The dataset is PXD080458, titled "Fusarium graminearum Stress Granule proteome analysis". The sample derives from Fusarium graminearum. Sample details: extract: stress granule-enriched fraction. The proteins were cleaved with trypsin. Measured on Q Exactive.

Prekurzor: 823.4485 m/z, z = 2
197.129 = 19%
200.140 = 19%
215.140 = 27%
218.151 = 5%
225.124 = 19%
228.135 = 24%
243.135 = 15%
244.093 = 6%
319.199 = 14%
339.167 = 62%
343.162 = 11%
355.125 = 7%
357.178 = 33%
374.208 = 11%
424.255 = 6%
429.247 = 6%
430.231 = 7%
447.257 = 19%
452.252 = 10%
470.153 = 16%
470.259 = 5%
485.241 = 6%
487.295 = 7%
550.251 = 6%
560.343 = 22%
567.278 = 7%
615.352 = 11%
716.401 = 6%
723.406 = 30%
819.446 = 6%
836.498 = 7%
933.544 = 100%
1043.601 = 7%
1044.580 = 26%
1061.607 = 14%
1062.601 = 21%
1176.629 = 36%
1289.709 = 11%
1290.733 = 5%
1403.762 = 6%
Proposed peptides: {"ELNLDQPIYLQTAK": 0.90}
Modifications: none; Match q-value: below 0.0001; Protein match: S-adenosylmethionine synthase (FUG_LOCUS431796, A0A4U9FA55); Residues: 339-352; Species: Gibberella zeae; Precursor neutral mass: 1644.882 Da
Peaks accounted for:
y8	933.544
b3-18	339.167
y10	1176.629
b3	357.178
y6	723.406
a2	215.140
y9-17	1044.580
int. LN	228.135
y5	560.343
b2-18	225.124
y4	447.257
y2-18	200.140
b2	243.135
y3	319.199
y9	1061.607
int. NLD	343.162
int. PIY	374.208
y11	1289.709
int. PIYLQ	615.352
b4-18	452.252
y4-17	430.231
y7	836.498
y9-18	1043.601
b5-18	567.278
int. PIYL	487.295
int. DQ	244.093
y12	1403.762
y4-18	429.247
int. PIYLQT	716.401
b4	470.259
y2	218.151